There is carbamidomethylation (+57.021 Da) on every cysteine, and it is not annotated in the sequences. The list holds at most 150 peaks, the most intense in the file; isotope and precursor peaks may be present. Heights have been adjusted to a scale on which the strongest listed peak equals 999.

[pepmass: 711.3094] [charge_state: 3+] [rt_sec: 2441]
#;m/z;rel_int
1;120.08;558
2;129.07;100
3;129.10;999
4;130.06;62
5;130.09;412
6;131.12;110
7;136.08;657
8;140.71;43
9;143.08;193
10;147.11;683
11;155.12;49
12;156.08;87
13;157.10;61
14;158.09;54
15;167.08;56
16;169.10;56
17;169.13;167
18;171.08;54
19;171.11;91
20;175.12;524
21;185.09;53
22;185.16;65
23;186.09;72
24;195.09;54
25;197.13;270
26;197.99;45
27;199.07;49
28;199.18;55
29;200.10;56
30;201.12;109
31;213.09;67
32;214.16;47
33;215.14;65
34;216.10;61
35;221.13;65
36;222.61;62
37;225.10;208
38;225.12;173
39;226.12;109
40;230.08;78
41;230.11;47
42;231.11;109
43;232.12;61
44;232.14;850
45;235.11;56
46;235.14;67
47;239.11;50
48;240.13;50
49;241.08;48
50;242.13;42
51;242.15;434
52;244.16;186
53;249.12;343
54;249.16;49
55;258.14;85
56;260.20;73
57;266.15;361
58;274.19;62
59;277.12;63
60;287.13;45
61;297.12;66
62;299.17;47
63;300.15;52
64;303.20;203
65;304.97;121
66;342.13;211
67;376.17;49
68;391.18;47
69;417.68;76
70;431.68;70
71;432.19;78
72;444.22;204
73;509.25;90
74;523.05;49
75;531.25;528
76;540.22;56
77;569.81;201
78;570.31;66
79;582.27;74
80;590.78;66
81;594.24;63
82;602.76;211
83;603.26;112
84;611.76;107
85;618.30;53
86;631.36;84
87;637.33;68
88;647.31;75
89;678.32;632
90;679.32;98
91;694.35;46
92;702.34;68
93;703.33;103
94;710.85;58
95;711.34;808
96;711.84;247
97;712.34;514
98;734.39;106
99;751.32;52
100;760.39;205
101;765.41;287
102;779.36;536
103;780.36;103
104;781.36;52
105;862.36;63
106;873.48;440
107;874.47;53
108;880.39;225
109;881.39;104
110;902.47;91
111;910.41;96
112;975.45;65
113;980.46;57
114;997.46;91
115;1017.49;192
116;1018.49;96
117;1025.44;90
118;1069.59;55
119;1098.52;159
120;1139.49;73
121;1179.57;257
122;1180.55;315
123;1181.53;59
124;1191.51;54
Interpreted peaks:
mz,ion
175.12,y1
232.14,y2
444.22,y4
222.61,y4^2+
531.25,y5
678.32,y6
779.36,y7
910.41,y8
1025.44,y9
1139.49,y10
277.12,b2
611.76,b11^2+
158.09,y1-NH3
540.22,b5-H2O
862.36,b8-H2O
431.68,b8-H2O^2+
975.45,b9-H2O
602.76,b11-H2O^2+
249.12,a2
299.17,internal GQI
120.08,immonium F
603.26,b11-H2O^2+ iso1
679.32,y6 iso1
780.36,y7 iso1
Possible identities:
1. EFSGHHGQINDMTFSPDGR: confident, 99%
Calculated mass: 2130.9178 Da
Error: -5.3 ppm
From protein: WD repeat domain 36 (Wdr36, Q3TAQ9)
Protein positions: 565-583
Species: Mus musculus
Neutral mass: 2130.906 Da

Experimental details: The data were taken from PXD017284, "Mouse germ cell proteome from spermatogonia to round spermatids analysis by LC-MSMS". Taxon: Mus musculus. Sample conditions: material: male germ cells; fraction: fraction 1. The proteins underwent trypsin digestion. MS2 spectra: HCD, acquired on Q Exactive HF.